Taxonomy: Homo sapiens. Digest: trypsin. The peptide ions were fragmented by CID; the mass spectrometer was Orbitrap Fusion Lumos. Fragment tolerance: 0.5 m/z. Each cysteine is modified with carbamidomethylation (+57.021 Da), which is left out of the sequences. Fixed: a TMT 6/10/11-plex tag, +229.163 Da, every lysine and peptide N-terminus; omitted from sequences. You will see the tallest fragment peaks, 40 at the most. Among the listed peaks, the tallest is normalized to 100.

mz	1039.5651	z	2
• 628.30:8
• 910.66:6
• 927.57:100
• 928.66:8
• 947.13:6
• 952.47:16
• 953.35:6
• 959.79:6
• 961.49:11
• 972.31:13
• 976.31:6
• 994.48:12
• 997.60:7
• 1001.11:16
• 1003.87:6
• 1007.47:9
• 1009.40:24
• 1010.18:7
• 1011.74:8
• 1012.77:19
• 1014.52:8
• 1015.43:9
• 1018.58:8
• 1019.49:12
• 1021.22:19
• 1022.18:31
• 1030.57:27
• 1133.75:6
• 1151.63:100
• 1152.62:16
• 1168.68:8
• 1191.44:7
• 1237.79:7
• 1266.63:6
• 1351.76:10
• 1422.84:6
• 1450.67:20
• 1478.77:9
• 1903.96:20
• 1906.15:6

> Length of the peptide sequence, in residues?
15 residues.

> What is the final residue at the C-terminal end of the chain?
R (arginine).

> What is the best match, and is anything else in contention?
VRDVLDFYNVPIQDR (confidence 0.99)

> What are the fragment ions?
y9 = 1151.63, b6 = 927.57, prec-H2O^2 = 1030.57, b14 = 1903.96, b10 = 1450.67, y9+i = 1152.62, b14^2 = 952.47, b9 = 1351.76, y12 = 1478.77, b6+i = 928.66, y5 = 628.30, b8 = 1237.79, y10 = 1266.63, b6-NH3 = 910.66, a10 = 1422.84

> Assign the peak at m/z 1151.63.
Assignment for m/z 1151.63: y9, i.e. the last 9 residues (FYNVPIQDR), charge 1+.

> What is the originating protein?
Large ribosomal subunit protein mL50 (MRPL50, Q8N5N7), residues 123 to 137.

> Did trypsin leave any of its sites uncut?
1 in total, after R2.